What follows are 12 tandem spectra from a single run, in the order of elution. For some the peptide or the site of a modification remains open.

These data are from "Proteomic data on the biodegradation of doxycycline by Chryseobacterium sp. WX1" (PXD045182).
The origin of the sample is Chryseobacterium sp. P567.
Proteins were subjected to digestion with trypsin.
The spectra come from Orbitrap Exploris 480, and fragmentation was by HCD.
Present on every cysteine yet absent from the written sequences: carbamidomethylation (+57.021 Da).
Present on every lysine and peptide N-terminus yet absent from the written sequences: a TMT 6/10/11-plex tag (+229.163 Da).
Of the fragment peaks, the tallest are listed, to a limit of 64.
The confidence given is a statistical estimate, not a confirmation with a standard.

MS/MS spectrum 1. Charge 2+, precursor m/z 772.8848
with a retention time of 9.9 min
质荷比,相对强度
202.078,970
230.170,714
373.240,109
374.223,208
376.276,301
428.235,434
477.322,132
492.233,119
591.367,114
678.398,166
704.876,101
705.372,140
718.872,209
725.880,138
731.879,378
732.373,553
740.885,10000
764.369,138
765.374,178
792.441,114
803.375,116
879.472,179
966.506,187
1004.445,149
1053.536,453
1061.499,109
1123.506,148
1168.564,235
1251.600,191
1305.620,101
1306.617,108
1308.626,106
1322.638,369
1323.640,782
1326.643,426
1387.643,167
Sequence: M(+15.99)DSSSNSNTK - 90%
Explained peaks:
tag ion: 230.170
y1: 376.276
b2-CH4SO: 428.235
y2: 477.322
b2: 492.233
y3: 591.367
y4: 678.398
p-CH4SO 2+: 740.885
p-NH3 2+: 764.369
y5: 792.441
b6-CH4SO: 803.375
y6: 879.472
y7: 966.506
b8-CH4SO: 1004.445
y8: 1053.536
y9: 1168.564

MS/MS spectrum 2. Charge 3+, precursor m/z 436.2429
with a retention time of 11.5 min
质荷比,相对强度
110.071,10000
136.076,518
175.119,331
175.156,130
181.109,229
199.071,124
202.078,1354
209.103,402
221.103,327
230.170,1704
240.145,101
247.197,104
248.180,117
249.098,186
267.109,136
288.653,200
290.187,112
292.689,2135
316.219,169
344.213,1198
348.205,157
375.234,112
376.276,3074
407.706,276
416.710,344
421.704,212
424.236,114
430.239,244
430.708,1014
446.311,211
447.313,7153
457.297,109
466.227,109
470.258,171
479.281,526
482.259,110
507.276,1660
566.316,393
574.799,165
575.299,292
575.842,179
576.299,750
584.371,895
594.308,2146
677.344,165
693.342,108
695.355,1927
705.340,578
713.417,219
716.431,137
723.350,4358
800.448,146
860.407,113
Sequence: NYSEHAK - 95%
Explained peaks:
immonium H: 110.071
immonium Y: 136.076
HA-CO internal: 181.109
HA internal: 209.103
tag ion: 230.170
EH-H2O internal: 249.098
EH internal: 267.109
y3 2+: 292.689
a1: 316.219
b1: 344.213
y4-H2O 2+: 348.205
y1: 376.276
b5-H2O 2+: 421.704
p-H2O 3+: 430.239
b5 2+: 430.708
y2: 447.313
b6 2+: 466.227
a2: 479.281
y6 2+: 482.259
b2: 507.276
a3: 566.316
b3-H2O: 576.299
y3: 584.371
b3: 594.308
a4: 695.355
b4-H2O: 705.340
y4: 713.417
b4: 723.350
y5: 800.448
b5: 860.407

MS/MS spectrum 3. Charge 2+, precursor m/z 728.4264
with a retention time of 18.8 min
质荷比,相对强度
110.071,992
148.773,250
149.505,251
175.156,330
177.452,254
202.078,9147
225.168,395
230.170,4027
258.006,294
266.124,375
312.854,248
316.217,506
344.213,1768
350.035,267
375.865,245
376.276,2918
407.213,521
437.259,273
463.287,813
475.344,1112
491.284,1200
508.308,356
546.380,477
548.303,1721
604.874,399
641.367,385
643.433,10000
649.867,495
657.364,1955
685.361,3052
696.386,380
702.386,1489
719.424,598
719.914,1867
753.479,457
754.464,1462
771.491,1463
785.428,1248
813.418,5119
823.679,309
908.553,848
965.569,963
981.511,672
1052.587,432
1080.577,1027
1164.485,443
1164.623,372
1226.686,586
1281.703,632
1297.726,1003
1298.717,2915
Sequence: NFGHQPAVK - 99%
Explained peaks:
immonium H: 110.071
tag ion: 230.170
HQ internal: 266.124
a1: 316.217
b1: 344.213
y1: 376.276
b5 2+: 407.213
a2: 463.287
y2: 475.344
b2: 491.284
y3: 546.380
b3: 548.303
y4: 643.433
a4: 657.364
b4: 685.361
p-H2O 2+: 719.424
p-NH3 2+: 719.914
y5-NH3: 754.464
y5: 771.491
a5: 785.428
b5: 813.418
y6: 908.553
y7: 965.569
b7: 981.511
a8: 1052.587
b8: 1080.577

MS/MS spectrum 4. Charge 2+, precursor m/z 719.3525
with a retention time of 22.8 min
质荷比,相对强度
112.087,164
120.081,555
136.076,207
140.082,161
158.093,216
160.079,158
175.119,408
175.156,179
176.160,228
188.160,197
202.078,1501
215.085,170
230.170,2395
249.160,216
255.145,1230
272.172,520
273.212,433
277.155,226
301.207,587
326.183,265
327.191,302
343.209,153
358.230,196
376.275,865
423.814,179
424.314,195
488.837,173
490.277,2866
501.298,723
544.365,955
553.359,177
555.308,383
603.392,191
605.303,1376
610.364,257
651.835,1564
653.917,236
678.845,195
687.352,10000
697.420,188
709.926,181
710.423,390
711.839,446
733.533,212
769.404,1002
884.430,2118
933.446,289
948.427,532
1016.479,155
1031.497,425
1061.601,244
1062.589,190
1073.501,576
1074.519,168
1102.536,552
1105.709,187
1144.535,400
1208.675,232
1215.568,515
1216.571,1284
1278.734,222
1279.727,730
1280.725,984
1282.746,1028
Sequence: AGM(+15.99)NVDDFAPR - 99%
Explained peaks:
immonium R-NH3: 112.087
immonium F: 120.081
y1-NH3: 158.093
y1: 175.119
tag ion: 230.170
y2-NH3: 255.145
y2: 272.172
a1: 273.212
b1: 301.207
y3-NH3: 326.183
y3: 343.209
b2: 358.230
y4: 490.277
b4-CH4SO: 555.308
y5: 605.303
p-CH4SO 2+: 687.352
b6-CH4SO: 769.404
b7-CH4SO: 884.430
y8: 933.446
b7: 948.427
y9-CH4SO: 1016.479
b8-CH4SO: 1031.497
y10-CH4SO: 1073.501
b9-CH4SO: 1102.536

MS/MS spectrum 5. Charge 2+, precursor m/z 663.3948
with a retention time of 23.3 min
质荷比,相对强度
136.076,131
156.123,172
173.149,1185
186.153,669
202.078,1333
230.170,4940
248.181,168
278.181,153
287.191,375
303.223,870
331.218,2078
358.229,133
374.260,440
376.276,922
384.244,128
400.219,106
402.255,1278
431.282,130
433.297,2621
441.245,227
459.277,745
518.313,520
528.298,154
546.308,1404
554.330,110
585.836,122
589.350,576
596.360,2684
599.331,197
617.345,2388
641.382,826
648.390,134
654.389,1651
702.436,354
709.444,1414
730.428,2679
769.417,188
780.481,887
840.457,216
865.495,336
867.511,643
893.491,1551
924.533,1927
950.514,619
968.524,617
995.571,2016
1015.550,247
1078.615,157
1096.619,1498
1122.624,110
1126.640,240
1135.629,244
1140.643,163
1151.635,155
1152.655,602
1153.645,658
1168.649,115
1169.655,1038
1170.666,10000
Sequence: TAGSALYGK - 99%
Explained peaks:
immonium Y: 136.076
tag ion: 230.170
a1: 303.223
b1: 331.218
a2: 374.260
y1: 376.276
b2-H2O: 384.244
b2: 402.255
a3: 431.282
y2: 433.297
b3: 459.277
a4: 518.313
b4-H2O: 528.298
b4: 546.308
a5: 589.350
y3: 596.360
b5-H2O: 599.331
b5: 617.345
p-H2O 2+: 654.389
a6: 702.436
y4: 709.444
b6: 730.428
y5: 780.481
a7: 865.495
y6: 867.511
b7: 893.491
y7: 924.533
b8: 950.514
y8: 995.571

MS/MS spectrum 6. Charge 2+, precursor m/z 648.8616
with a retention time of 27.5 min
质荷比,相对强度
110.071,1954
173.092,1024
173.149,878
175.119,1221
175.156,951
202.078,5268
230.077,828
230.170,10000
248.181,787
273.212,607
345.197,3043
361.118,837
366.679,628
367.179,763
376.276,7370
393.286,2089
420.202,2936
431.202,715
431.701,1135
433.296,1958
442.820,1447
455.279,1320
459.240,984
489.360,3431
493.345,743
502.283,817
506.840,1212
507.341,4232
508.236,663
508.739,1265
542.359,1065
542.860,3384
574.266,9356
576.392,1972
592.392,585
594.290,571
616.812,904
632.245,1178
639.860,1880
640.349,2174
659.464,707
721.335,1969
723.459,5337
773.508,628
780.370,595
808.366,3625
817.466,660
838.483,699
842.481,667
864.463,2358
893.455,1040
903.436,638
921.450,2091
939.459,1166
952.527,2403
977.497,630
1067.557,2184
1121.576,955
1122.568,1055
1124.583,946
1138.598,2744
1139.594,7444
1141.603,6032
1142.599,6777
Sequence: DNDFSIK - 95%
Explained peaks:
tag ion: 230.170
b1: 345.197
y1: 376.276
b2: 459.240
y2: 489.360
b3: 574.266
y3: 576.392
p-H2O 2+: 639.860
p-NH3 2+: 640.349
b4: 721.335
y4: 723.459
a5: 780.370
b5: 808.366
y5: 838.483
a6: 893.455
b6-H2O: 903.436
b6: 921.450
y6: 952.527

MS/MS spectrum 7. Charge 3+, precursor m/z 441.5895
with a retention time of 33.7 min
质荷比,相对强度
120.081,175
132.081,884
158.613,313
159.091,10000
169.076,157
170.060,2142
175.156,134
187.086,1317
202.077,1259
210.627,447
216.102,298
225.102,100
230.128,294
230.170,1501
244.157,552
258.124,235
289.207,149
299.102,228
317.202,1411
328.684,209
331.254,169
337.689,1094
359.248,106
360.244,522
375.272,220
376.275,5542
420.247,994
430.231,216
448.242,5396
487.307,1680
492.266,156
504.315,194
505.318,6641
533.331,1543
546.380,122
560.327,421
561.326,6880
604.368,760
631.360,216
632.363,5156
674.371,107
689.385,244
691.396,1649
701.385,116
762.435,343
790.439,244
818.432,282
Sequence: SMLAWEK - 95%
Explained peaks:
immonium W: 159.091
AW-CO internal: 230.128
tag ion: 230.170
y2-H2O 2+: 244.157
AW internal: 258.124
a1: 289.207
b1: 317.202
y3-NH3 2+: 337.689
y1-NH3: 359.248
y1: 376.275
a2: 420.247
b2-H2O: 430.231
b2: 448.242
y2-H2O: 487.307
y2: 505.318
a3: 533.331
b3: 561.326
a4: 604.368
b4: 632.363
y3-NH3: 674.371
y3: 691.396
y4: 762.435

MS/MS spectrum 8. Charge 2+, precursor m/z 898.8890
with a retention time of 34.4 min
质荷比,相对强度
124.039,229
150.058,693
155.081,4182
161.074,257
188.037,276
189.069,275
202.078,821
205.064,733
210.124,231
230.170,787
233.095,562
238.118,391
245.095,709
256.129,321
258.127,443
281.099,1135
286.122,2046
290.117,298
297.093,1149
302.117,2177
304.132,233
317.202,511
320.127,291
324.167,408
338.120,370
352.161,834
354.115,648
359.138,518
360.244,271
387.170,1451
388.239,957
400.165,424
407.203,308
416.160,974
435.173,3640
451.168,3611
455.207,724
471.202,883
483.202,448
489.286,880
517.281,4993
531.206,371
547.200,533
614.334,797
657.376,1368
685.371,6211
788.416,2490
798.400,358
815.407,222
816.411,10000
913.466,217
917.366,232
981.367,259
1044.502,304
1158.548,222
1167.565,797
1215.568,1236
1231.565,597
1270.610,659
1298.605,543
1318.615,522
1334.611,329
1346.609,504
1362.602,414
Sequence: SAEPAMPMGGGM(+15.99)PGMM - 50%; alternatively SAEPAMPMGGGMPGM(+15.99)M - 50%
Explained peaks (first sequence):
y1: 150.058
PG internal: 155.081
MG-CO internal: 161.074
MG internal: 189.069
GM(+15.99) internal: 205.064
tag ion: 230.170
M(+15.99)P internal: 245.095
y2: 281.099
PMG internal: 286.122
GM(+15.99)P internal: 302.117
b1: 317.202
y3: 338.120
GGM(+15.99)P internal: 359.138
a2: 360.244
b2: 388.239
PMGGG internal: 400.165
y4: 435.173
a3: 489.286
b3: 517.281
PMGGGM(+15.99) internal: 547.200
b4: 614.334
a5: 657.376
b5: 685.371
a6: 788.416
b6-H2O: 798.400
b6: 816.411
b7: 913.466
y10-CH4SO: 917.366
y10: 981.367
b8: 1044.502
b10: 1158.548
b11: 1215.568
b12-CH4SO: 1298.605
a12: 1334.611
b12: 1362.602

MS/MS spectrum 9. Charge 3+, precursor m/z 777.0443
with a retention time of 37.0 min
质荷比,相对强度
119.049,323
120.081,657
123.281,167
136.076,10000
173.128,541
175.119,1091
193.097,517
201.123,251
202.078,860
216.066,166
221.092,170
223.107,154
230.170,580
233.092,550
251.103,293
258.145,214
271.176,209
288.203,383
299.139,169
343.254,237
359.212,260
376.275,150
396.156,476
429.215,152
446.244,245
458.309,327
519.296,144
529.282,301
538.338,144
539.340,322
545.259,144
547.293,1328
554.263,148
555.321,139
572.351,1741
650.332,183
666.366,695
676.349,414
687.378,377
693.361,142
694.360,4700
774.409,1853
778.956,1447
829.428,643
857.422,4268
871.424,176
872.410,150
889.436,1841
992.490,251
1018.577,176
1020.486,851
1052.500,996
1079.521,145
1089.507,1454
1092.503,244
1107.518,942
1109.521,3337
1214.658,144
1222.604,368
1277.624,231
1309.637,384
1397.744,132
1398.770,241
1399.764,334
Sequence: ESTFYYSLGYDSDNGIIR - 99%
Explained peaks:
immonium F: 120.081
immonium Y: 136.076
SL-CO internal: 173.128
y1: 175.119
GY-CO internal: 193.097
SL internal: 201.123
GY internal: 221.092
YS-CO internal: 223.107
tag ion: 230.170
YS-H2O internal: 233.092
YS internal: 251.103
SLG internal: 258.145
y2-NH3: 271.176
y2: 288.203
b1: 359.212
b2: 446.244
y4: 458.309
a3: 519.296
b3-H2O: 529.282
b3: 547.293
y5-NH3: 555.321
y5: 572.351
a4: 666.366
b4-H2O: 676.349
y6: 687.378
b4: 694.360
y7: 774.409
a5: 829.428
b5: 857.422
y8-H2O: 871.424
y8-NH3: 872.410
y8: 889.436
a6: 992.490
b6: 1020.486
y9: 1052.500
a7: 1079.521
b7-H2O: 1089.507
y10-NH3: 1092.503
b7: 1107.518
y10: 1109.521
y11: 1222.604
b9: 1277.624
y12: 1309.637

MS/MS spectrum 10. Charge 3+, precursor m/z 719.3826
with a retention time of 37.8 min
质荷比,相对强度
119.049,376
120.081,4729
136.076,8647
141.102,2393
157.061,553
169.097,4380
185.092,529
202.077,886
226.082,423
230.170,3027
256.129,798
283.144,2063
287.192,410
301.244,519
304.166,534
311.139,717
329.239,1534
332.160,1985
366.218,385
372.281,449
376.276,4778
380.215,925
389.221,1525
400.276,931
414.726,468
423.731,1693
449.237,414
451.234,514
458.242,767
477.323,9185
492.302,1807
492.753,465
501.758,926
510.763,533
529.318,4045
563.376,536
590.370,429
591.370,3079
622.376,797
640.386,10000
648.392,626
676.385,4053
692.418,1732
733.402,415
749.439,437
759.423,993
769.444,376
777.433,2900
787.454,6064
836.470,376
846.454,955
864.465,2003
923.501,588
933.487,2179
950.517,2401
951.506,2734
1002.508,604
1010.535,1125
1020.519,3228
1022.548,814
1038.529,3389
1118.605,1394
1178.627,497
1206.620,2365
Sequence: GIEFTSSSPAYFYTK - 99%
Explained peaks:
immonium F: 120.081
immonium Y: 136.076
PA-CO internal: 141.102
PA internal: 169.097
SP internal: 185.092
tag ion: 230.170
SPA internal: 256.129
YF-CO internal: 283.144
b1: 287.192
YF internal: 311.139
PAY internal: 332.160
a2: 372.281
y1: 376.276
b2: 400.276
y2: 477.323
b3: 529.318
y3-H2O: 622.376
y3: 640.386
a4: 648.392
b4: 676.385
a5: 749.439
b5-H2O: 759.423
y4-H2O: 769.444
b5: 777.433
y4: 787.454
a6: 836.470
b6-H2O: 846.454
b6: 864.465
a7: 923.501
b7-H2O: 933.487
y5: 950.517
b7: 951.506
a8: 1010.535
b8-H2O: 1020.519
b8: 1038.529
y7: 1118.605
a10: 1178.627
b10: 1206.620

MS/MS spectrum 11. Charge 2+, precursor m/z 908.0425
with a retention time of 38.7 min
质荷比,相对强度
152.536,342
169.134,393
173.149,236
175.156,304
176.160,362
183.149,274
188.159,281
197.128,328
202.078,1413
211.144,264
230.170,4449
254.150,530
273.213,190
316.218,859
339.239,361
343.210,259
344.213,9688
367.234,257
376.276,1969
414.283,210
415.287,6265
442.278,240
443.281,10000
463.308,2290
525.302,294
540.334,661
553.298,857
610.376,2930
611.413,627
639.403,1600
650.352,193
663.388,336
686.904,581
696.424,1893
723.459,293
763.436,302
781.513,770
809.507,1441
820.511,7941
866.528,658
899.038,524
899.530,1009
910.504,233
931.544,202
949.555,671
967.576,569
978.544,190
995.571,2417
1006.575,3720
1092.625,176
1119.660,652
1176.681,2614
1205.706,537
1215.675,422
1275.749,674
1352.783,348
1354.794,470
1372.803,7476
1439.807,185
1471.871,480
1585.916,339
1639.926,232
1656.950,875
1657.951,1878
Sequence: NVPVGIGEPIFSK - 99%
Explained peaks:
VP-CO internal: 169.134
PI-CO internal: 183.149
VP internal: 197.128
PI internal: 211.144
tag ion: 230.170
PVG internal: 254.150
a1: 316.218
b1: 344.213
PVGI internal: 367.234
y1: 376.276
a2: 415.287
b2: 443.281
y2: 463.308
b3: 540.334
PVGIGE internal: 553.298
y3: 610.376
b4: 639.403
y11 2+: 686.904
b5: 696.424
y4: 723.459
a6: 781.513
b6: 809.507
y5: 820.511
b7: 866.528
p-H2O 2+: 899.038
p-NH3 2+: 899.530
y6-H2O: 931.544
y6: 949.555
a8: 967.576
b8-NH3: 978.544
b8: 995.571
y7: 1006.575
b9: 1092.625
y8: 1119.660
y9: 1176.681
b10: 1205.706
y10: 1275.749
b11: 1352.783
y11-H2O: 1354.794
y11: 1372.803
b12: 1439.807
y12: 1471.871

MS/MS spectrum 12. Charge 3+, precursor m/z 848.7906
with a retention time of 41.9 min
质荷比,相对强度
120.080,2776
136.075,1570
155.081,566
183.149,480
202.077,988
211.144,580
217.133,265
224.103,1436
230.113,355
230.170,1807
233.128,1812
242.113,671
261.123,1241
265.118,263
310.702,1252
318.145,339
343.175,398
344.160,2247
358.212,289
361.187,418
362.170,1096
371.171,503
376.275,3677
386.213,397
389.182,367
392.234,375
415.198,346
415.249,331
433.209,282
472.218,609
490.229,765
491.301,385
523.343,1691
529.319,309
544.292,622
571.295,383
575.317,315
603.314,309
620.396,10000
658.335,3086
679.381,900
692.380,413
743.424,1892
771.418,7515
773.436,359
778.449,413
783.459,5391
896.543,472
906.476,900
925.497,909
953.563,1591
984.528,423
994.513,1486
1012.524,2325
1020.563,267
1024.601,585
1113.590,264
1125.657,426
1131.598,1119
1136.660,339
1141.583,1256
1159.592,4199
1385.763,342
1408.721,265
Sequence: GQENLPGSFPYTAGIYPFK - 99%
Explained peaks:
immonium F: 120.080
immonium Y: 136.075
PG internal: 155.081
LP-CO internal: 183.149
LP internal: 211.144
PGS-H2O internal: 224.103
TAG internal: 230.113
tag ion: 230.170
PY-CO internal: 233.128
PGS internal: 242.113
PY internal: 261.123
YT internal: 265.118
y3 2+: 310.702
PYT-H2O internal: 344.160
PYT internal: 362.170
y1: 376.275
PGSF internal: 389.182
y4 2+: 392.234
b2: 415.249
PYTA internal: 433.209
PYTAG internal: 490.229
y2: 523.343
b3: 544.292
PYTAGI internal: 603.314
y3: 620.396
b4: 658.335
a5: 743.424
b5: 771.418
y4: 783.459
y5: 896.543
b7: 925.497
y6: 953.563
a8: 984.528
b8-H2O: 994.513
b8: 1012.524
y7: 1024.601
y8: 1125.657
a9: 1131.598
b9-H2O: 1141.583
b9: 1159.592
y10: 1385.763